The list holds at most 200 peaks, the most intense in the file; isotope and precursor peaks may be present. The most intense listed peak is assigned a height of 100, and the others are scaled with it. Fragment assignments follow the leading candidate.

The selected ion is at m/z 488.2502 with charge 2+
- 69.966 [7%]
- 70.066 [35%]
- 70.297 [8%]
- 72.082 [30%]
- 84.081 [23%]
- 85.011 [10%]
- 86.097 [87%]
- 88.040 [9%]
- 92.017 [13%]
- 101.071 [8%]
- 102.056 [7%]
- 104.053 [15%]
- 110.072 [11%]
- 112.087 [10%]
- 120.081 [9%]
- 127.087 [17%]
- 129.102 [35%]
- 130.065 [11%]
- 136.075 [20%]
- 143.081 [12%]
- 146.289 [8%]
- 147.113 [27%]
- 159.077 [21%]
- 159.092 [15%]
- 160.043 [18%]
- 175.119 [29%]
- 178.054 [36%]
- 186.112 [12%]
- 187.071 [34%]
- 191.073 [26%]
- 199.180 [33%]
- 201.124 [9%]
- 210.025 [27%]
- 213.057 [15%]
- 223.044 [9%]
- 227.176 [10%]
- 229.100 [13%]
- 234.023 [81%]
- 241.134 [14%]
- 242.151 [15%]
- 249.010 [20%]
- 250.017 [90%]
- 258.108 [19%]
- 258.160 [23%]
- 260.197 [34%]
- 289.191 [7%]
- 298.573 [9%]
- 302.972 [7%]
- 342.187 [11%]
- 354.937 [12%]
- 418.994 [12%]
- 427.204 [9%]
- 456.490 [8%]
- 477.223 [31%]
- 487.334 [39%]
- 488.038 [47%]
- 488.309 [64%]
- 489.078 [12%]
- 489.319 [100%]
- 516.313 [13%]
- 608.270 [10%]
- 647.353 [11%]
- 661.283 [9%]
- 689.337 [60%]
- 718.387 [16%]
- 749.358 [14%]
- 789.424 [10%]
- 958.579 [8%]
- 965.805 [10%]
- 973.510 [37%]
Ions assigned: immonium K-NH3 at 84.081 | immonium L/I at 86.097 | a1 at 88.040 | immonium M at 104.053 | y1-H2O at 129.102 | y1 at 147.113 | a2 at 159.077 | b2 at 187.071 | y2-NH3 at 201.124 | b3 at 258.108 | y5 at 516.313 | y6 at 647.353 | y7 at 718.387 | y8 at 789.424
Candidate: DAAAMINAAK
Estimated confidence: 0.99
Monoisotopic mass: 974.4855 Da
Precursor error: +0.3 ppm
Explained intensity: 21%
Bonds covered: 5 of 9
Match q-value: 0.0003
Measured neutral mass: 974.486 Da
Order not shown by the fragments: D1-A2, I6-A9

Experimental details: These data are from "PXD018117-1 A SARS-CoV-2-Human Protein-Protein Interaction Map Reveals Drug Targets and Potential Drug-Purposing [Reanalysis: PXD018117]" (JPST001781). Affinity-purification mass spectrometry was used to map physical interactions between 26 SARS-CoV-2 proteins, used as baits, and human host proteins in cultured human cells, to find druggable host factors. Digestion was done with trypsin. MS used: Q Exactive Plus.